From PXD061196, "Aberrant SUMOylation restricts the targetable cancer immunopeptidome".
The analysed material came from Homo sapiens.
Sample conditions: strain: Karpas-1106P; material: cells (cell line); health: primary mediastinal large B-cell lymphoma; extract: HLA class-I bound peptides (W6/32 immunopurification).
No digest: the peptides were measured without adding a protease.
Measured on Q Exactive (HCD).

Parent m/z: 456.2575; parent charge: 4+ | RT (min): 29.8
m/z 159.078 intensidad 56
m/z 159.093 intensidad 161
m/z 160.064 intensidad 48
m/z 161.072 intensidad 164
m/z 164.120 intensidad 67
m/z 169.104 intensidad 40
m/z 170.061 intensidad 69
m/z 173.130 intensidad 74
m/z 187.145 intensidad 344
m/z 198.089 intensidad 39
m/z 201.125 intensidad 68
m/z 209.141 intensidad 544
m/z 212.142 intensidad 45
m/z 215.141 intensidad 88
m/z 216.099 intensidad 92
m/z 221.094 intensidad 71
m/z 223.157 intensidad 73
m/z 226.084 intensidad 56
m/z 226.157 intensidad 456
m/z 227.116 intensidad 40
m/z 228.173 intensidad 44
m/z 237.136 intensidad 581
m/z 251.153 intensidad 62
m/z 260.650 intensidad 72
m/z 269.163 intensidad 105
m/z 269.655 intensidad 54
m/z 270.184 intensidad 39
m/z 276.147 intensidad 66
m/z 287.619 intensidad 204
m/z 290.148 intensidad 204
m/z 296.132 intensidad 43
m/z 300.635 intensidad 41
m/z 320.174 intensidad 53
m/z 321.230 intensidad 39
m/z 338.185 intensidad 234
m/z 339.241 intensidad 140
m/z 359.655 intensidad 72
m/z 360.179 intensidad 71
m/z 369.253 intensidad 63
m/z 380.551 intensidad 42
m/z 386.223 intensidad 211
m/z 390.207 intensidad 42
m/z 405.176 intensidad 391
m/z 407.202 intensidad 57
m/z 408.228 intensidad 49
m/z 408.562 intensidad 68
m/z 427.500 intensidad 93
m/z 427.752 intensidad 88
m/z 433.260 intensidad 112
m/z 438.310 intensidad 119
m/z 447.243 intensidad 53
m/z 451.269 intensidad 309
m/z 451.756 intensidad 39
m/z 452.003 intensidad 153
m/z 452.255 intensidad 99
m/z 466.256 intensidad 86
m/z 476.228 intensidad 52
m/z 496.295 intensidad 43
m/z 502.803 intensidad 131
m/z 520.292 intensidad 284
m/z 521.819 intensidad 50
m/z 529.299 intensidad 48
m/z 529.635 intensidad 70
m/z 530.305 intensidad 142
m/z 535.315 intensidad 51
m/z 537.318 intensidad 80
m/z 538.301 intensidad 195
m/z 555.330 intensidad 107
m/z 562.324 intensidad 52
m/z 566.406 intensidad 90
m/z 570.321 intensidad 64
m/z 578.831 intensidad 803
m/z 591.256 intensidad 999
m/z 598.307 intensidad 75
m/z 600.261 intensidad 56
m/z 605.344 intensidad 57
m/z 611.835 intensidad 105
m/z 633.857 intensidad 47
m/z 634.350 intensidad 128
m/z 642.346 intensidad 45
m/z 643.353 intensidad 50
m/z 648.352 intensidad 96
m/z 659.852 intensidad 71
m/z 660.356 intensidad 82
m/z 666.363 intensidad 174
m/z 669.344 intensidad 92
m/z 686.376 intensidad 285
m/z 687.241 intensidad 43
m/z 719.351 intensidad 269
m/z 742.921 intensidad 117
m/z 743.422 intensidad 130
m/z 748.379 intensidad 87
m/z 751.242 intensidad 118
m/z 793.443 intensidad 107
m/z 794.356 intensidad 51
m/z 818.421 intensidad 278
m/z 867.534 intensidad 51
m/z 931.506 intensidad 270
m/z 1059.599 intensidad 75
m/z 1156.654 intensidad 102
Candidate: HVTLSQPKIVKWDRD - very strong, 99%
Elemental formula: C82H132N24O23
Calculated monoisotopic mass: 1820.9897 Da
Precursor error: +6.1 ppm
Share of listed intensity explained: 77%
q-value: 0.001
From protein: Beta-2-microglobulin (B2M, P61769)
Annotated peaks: 159.093: W immonium, 173.130: internal-VT-CO, 187.145: internal-TL-CO, 198.089: internal-SQ-H2O, 201.125: internal-VT, 209.141: a2, 215.141: internal-TL, 216.099: internal-SQ, 226.157: internal-PK, 228.173: internal-VK, 237.136: b2, 260.650: b5-H2O++, 269.655: b5++, 287.619: y4-NH3++, 290.148: y2, 296.132: y4++, 320.174: b3-H2O, 338.185: b3, 339.241: internal-PKI, 360.179: y5++, 386.223: y9+++, 405.176: y3, 433.260: b4-H2O, 438.310: internal-PKIV, 451.269: b4, 451.756: p-H2O++++, 452.003: p-NH3++++, 452.255: p-NH3++++ isotope, 466.256: y7++, 502.803: b9++, 520.292: b5-H2O, 529.299: y13+++, 529.635: y13+++ isotope, 530.305: y8++, 538.301: b5, 562.324: y14+++, 566.406: internal-PKIVK, 570.321: y9-NH3++, 578.831: y9++, 591.256: y4, 633.857: y10-H2O++, 634.350: y10-NH3++, 648.352: b6-H2O, 666.363: b6, 686.376: y11++, 719.351: y5, 742.921: y12++, 743.422: y12++ isotope, 793.443: y13++, 818.421: y6, 931.506: y7, 1059.599: y8, 1156.654: y9